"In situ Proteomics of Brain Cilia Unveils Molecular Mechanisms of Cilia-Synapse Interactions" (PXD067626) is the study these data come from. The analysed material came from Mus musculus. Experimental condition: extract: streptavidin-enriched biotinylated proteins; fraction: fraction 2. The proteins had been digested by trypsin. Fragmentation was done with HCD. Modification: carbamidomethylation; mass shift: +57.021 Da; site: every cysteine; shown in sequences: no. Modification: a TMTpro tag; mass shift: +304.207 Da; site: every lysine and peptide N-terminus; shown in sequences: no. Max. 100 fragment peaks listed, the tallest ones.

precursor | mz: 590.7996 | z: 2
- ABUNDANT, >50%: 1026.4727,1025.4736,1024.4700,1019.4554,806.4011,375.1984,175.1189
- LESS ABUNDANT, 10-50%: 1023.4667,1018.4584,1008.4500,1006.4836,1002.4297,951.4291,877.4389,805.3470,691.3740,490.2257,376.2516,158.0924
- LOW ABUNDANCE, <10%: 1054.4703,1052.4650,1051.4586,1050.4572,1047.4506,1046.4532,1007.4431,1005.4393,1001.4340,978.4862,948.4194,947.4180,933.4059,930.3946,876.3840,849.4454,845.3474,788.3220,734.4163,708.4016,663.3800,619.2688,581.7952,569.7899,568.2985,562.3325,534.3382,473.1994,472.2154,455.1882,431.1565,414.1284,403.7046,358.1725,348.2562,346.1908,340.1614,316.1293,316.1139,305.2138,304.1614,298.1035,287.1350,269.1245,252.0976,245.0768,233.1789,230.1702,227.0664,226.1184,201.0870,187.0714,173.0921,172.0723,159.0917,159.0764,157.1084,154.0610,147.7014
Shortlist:
* AWEDAER | confident
PTMs: only the fixed ones | Chemical formula: C45[13C]7H78N12[15N]2O17 | Share of listed intensity explained: 45% | Bonds covered: 6 of 6 | Protein: Neurocan core protein (Ncan, P55066) | Order taken from the database: none
Interpreted peaks: {"175.12": "y1", "304.16": "y2", "375.20": "y3", "490.23": "y4", "619.27": "y5", "805.35": "y6", "376.25": "b1", "562.33": "b2", "691.37": "b3", "806.40": "b4", "877.44": "b5", "1006.48": "b6", "157.11": "y1-H2O", "158.09": "y1-NH3", "287.14": "y2-NH3", "358.17": "y3-NH3", "472.22": "y4-H2O", "473.20": "y4-NH3", "788.32": "y6-NH3", "348.26": "a1", "534.34": "a2", "663.38": "a3", "849.45": "a5", "978.49": "a6", "581.80": "precursor-H2O^2+", "159.08": "DA-CO internal", "173.09": "AE-CO internal", "187.07": "DA internal", "201.09": "AE internal", "227.07": "ED-H2O internal", "245.08": "ED internal", "298.10": "EDA-H2O internal", "316.11": "EDA internal", "316.13": "WE internal", "431.16": "WED internal", "159.09": "imm(W)", "305.21": "cleaved tag"}